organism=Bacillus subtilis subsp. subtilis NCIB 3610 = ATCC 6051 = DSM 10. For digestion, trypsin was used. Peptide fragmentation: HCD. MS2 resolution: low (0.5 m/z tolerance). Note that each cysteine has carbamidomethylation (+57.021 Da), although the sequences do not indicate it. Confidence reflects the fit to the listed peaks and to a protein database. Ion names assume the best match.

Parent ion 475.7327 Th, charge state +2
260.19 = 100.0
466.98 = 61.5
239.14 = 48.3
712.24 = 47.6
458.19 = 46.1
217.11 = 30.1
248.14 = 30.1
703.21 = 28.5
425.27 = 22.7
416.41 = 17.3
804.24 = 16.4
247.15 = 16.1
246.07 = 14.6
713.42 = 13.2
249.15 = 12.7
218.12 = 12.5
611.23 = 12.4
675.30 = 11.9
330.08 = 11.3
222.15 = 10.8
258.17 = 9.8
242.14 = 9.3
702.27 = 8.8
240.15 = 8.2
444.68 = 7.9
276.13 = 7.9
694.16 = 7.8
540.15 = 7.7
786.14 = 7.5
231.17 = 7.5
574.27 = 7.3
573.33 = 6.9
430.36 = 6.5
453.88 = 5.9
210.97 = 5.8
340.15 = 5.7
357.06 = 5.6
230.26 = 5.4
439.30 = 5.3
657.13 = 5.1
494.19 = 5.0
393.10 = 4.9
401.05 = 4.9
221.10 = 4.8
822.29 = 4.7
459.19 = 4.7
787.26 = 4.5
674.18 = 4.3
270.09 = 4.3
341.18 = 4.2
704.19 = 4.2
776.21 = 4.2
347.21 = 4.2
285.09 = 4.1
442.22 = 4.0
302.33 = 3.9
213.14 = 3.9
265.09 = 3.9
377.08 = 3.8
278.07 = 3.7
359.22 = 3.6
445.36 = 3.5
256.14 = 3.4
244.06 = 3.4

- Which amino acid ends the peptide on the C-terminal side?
  That is lysine (K).

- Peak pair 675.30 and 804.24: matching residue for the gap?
  A gap of 128.94 fits glutamate (E), residue mass 129.04.

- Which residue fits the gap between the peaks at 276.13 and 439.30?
  The difference is 163.17, which corresponds to tyrosine (Y), residue mass 163.06.

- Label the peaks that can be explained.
  210.97 (a2) | 221.10 (b2-H2O) | 239.14 (b2) | 258.17 (y2-H2O) | 276.13 (y2) | 340.15 (b3) | 393.10 (b4-H2O) | 425.27 (y7++) | 439.30 (y3) | 466.98 (precursor-H2O++) | 494.19 (b5-H2O) | 540.15 (y4) | 611.23 (y5) | 675.30 (b6) | 712.24 (y6) | 713.42 (y6 isotope) | 804.24 (b7)

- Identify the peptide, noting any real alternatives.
  * THTATYEK | confident

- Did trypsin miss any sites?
  No, none.